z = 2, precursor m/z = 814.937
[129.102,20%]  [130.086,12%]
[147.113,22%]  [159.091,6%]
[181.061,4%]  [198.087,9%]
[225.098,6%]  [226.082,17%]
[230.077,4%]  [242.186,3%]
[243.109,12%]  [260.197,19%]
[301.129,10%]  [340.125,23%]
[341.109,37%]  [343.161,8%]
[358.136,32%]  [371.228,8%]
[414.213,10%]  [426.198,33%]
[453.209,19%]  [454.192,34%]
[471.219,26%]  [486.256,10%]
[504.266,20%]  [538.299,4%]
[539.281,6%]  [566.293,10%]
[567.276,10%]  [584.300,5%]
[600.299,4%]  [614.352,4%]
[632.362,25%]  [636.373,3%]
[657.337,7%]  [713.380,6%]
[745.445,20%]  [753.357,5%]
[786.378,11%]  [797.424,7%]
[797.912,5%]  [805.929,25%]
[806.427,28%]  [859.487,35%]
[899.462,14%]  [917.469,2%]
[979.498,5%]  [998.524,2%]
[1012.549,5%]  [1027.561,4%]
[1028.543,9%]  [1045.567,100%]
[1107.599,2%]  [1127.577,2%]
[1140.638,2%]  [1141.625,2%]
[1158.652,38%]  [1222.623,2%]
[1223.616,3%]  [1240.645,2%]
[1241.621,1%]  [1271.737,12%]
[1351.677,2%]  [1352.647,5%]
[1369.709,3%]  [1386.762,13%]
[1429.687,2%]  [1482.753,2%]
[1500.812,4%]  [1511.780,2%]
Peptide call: QNDLIWNIKDELK - near certain, 99%
Modified residues: none
Monoisotopic mass: 1627.8570 Da
Explained intensity: 84%
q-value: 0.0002
Residues whose order the peaks leave open: D10-E11
Annotated peaks: [(147.113, "y1"), (260.197, "y2"), (504.266, "y4"), (632.362, "y5"), (745.445, "y6"), (859.487, "y7"), (1045.567, "y8"), (1158.652, "y9"), (1271.737, "y10"), (636.373, "y10^2+"), (1386.762, "y11"), (1500.812, "y12"), (243.109, "b2"), (358.136, "b3"), (471.219, "b4"), (584.300, "b5"), (1482.753, "b12"), (129.102, "y1-H2O"), (130.086, "y1-NH3"), (242.186, "y2-H2O"), (371.228, "y3-H2O"), (486.256, "y4-H2O"), (614.352, "y5-H2O"), (1027.561, "y8-H2O"), (1028.543, "y8-NH3"), (1140.638, "y9-H2O"), (1141.625, "y9-NH3"), (225.098, "b2-H2O"), (226.082, "b2-NH3"), (340.125, "b3-H2O"), (341.109, "b3-NH3"), (453.209, "b4-H2O"), (454.192, "b4-NH3"), (566.293, "b5-H2O"), (567.276, "b5-NH3"), (753.357, "b6-NH3"), (979.498, "b8-H2O"), (1107.599, "b9-H2O"), (1222.623, "b10-H2O"), (1223.616, "b10-NH3"), (1352.647, "b11-NH3"), (805.929, "precursor-H2O^2+"), (806.427, "precursor-NH3^2+"), (230.077, "internal-ND"), (301.129, "internal-WN"), (343.161, "internal-NDL"), (414.213, "internal-IWN"), (159.091, "Imm-W")]

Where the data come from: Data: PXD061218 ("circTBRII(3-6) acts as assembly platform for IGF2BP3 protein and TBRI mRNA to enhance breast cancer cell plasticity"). Organism: Homo sapiens. Sample conditions: strain: MDA-MB-231; material: cell lysate; extract: RNA pull-down with biotinylated antisense probe, on-bead tryptic digest. The protein sample was treated with trypsin for digestion. Instrument used: Orbitrap Exploris 480. Fragmentation used: HCD.